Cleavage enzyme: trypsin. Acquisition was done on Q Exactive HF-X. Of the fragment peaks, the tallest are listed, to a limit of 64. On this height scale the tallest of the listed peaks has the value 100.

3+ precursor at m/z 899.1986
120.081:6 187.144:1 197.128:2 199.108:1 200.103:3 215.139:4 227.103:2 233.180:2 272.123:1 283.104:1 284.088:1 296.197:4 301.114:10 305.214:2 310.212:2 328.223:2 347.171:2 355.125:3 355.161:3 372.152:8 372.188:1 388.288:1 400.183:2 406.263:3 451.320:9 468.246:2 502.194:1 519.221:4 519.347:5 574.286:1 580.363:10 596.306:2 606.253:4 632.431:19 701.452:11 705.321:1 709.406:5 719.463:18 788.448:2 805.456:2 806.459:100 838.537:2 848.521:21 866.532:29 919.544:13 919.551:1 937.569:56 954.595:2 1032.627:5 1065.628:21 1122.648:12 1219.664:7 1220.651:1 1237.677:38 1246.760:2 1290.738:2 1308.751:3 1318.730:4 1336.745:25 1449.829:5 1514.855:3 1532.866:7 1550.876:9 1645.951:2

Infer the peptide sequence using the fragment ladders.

A neutral mass of 2694.574 Da follows from the precursor at m/z 899.1986 with charge 3+.

y ladder as read from the C-terminus, with water plus a proton (19.018) as the base:
y1 451.320: +432.302 = K(+304.21)
y2 580.363: +129.043 = E
y3 709.406: +129.043 = E
y4 806.459: +97.053 = P
y5 919.544: +113.085 = L/I
y6 1032.627: +113.083 = L/I
y8 1246.760: +214.133 = maybe L/I + T; order not shown
Spacing between the final y ion and MH+: 1448.82 = unidentified residues

b ladder (N-terminus first), start = proton (1.007):
b1 406.263: +405.256 = T with the terminal +304.21
b2 519.347: +113.084 = L/I
b3 632.431: +113.084 = L/I
b4 719.463: +87.032 = S
b5 866.532: +147.069 = F
b6 937.569: +71.037 = A
b7 1065.628: +128.059 = Q
b8 1122.648: +57.020 = G
b9 1237.677: +115.029 = D
b10 1336.745: +99.068 = V
b11 1449.829: +113.084 = L/I
b12 1550.876: +101.047 = T

From b 1550.876, y 1032.627 and the neutral mass: 113.09 = L/I

The peptide that matches is (+304.21)-TLLSFAQGDVITLLIPEEK(+304.21), with a calculated mass of 2694.570 Da. Note that the steps do not separate L from I.

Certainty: 90%
Next best: (+304.21)-TLLSFAQGDVLTLLIPEEK(+304.21)	5%
Identified fragments (best match):
| m/z | ion |
|---|---|
| 451.32 | y1 +K(+304.21) |
| 580.36 | y2 +E |
| 709.41 | y3 +E |
| 806.46 | y4 +P |
| 919.54 | y5 +I |
| 1032.63 | y6 +L |
| 1246.76 | y8 +TL |
| 406.26 | b1 +(+304.21)-T |
| 519.35 | b2 +L |
| 632.43 | b3 +L |
| 719.46 | b4 +S |
| 866.53 | b5 +F |
| 937.57 | b6 +A |
| 1065.63 | b7 +Q |
| 1122.65 | b8 +G |
| 1237.68 | b9 +D |
| 1336.75 | b10 +V |
| 1449.83 | b11 +I |
| 1550.88 | b12 +T |
| 788.45 | y4-H2O |
| 701.45 | b4-H2O |
| 848.52 | b5-H2O |
| 919.55 | b6-H2O |
| 1219.66 | b9-H2O |
| 1220.65 | b9-NH3 |
| 1318.73 | b10-H2O |
| 1532.87 | b12-H2O |
| 1645.95 | b13-H2O |
| 838.54 | a5 |
| 1308.75 | a10 |
| 187.14 | IT-CO internal |
| 197.13 | IT-H2O internal |
| 199.11 | PE-CO internal |
| 200.10 | AQ internal |
| 215.14 | IT internal |
| 227.10 | PE internal |
| 272.12 | GDV internal |
| 301.11 | QGD internal |
| 310.21 | ITL-H2O internal |
| 328.22 | ITL internal |
| 347.17 | FAQ internal |
| 372.15 | AQGD internal |
| 400.18 | QGDV internal |
| 120.08 | Imm-F |
| 305.21 | tag ion |